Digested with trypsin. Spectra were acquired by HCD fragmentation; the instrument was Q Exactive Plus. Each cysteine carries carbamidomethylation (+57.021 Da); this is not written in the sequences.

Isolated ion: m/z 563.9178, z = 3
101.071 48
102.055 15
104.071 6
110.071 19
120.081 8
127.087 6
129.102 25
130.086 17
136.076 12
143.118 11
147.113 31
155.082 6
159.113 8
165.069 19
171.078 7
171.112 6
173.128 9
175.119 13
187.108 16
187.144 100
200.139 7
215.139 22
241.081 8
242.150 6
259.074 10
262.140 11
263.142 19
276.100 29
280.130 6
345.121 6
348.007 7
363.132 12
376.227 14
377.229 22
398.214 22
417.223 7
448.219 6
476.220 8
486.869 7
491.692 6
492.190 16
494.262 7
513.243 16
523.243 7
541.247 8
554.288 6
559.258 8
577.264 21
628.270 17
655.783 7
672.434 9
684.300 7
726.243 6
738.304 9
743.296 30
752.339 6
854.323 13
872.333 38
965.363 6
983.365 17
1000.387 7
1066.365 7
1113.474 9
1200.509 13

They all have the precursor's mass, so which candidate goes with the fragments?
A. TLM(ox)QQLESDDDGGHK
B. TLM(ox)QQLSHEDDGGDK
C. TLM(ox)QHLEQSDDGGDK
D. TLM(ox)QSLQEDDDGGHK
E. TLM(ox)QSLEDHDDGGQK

D

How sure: 0.99
Peaks accounted for:
- imm. Q, 101.071
- imm. E, 102.055
- imm. H, 110.071
- y1-H2O, 129.102
- y1-NH3, 130.086
- y1, 147.113
- a2, 187.144
- b2, 215.139
- int LQ, 242.150
- int M(ox)Q, 276.100
- int M(ox)QS-H2O, 345.121
- int M(ox)QS, 363.132
- y4, 398.214
- y9-H2O++, 491.692
- y9-NH3++, 492.190
- y5, 513.243
- b5-H2O, 559.258
- b5, 577.264
- y6, 628.270
- y12-H2O++, 655.783
- y13++, 738.304
- y7, 743.296
- y8-H2O, 854.323
- y8, 872.333
- y9-NH3, 983.365
- y9, 1000.387
- y10, 1113.474
- y11, 1200.509